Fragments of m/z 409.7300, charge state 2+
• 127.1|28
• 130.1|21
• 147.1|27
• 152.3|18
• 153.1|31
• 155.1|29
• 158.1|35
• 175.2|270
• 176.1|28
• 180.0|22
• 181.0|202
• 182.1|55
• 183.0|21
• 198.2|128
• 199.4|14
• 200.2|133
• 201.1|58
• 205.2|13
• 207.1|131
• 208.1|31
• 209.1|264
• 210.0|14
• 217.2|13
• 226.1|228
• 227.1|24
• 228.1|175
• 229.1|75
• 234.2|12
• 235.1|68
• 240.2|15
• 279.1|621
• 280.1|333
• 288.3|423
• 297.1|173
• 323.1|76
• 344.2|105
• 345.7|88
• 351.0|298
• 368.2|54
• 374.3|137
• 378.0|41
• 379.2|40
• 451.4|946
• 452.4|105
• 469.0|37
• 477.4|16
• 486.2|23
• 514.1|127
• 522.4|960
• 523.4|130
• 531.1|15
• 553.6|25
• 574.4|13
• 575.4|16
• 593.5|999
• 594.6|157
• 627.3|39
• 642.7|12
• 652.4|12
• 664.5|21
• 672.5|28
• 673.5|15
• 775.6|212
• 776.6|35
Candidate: [+26.0157]-QAAAYIR [favoured, 65%]
Observed mass: 817.445 Da
Assigned peaks: a1 127.1; b1 155.1; y1-17 158.1; y1 175.2; a2 198.2; b2-17 209.1; b2 226.1; b3-18 279.1; y2 288.3; b3 297.1; b4 368.2; y3 451.4; y3 iso1 452.4; y4 522.4; y4 iso1 523.4; y5 593.5; y5 iso1 594.6; b6-17 627.3; y6 664.5

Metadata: organism=Bacillus subtilis subsp. subtilis str. 168. Experimental condition: strain: 168; material: cells; medium: LB; extract: anti-FLAG affinity pull-down, in-gel tryptic digest. For digestion, trypsin was used. MS/MS acquired on Q Exactive Plus. Fragment m/z values are accurate only to about 0.5.